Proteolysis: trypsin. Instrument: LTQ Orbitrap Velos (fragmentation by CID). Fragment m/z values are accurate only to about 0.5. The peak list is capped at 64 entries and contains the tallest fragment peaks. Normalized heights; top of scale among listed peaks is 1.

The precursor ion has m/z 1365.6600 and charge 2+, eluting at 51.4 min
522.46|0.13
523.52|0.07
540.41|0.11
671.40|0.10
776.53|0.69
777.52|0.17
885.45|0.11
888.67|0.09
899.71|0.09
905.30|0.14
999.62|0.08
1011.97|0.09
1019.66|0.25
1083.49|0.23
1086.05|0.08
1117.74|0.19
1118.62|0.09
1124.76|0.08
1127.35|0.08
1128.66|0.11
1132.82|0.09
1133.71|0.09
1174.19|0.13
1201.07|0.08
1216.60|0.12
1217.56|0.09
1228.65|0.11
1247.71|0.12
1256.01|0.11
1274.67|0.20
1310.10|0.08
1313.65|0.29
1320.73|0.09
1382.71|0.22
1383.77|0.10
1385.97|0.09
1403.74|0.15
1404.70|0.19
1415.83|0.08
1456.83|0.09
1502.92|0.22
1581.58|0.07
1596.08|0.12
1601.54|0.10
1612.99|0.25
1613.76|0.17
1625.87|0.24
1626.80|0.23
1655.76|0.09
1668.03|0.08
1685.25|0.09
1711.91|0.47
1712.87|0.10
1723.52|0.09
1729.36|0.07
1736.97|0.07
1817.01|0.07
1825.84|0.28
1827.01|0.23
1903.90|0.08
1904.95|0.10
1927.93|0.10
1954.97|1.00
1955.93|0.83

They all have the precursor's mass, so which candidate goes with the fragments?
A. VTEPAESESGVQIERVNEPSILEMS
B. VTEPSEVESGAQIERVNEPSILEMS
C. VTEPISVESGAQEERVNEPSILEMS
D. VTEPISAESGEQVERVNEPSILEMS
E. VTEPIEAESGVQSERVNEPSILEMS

D, sequence VTEPISAESGEQVERVNEPSILEMS. Per candidate, the matched b and y ions number 14 for A, 14 for B, 15 for C, 18 for D and 14 for E.

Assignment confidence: 99%
What each peak is:
| m/z | ion |
|---|---|
| 522.46 | b5-H2O |
| 540.41 | b5 |
| 776.53 | y7 |
| 777.52 | y7 iso1 |
| 905.30 | y8 |
| 1019.66 | y9 |
| 1201.07 | y22^2 |
| 1228.65 | b12 |
| 1247.71 | b23^2 |
| 1274.67 | y11 |
| 1403.74 | y12 |
| 1456.83 | b14 |
| 1502.92 | y13 |
| 1612.99 | b15 |
| 1711.91 | b16 |
| 1712.87 | b16 iso1 |
| 1817.01 | y16 |
| 1825.84 | b17 |
| 1827.01 | b17 iso1 |
| 1903.90 | y17 |
| 1904.95 | y17 iso1 |
| 1954.97 | b18 |
| 1955.93 | b18 iso1 |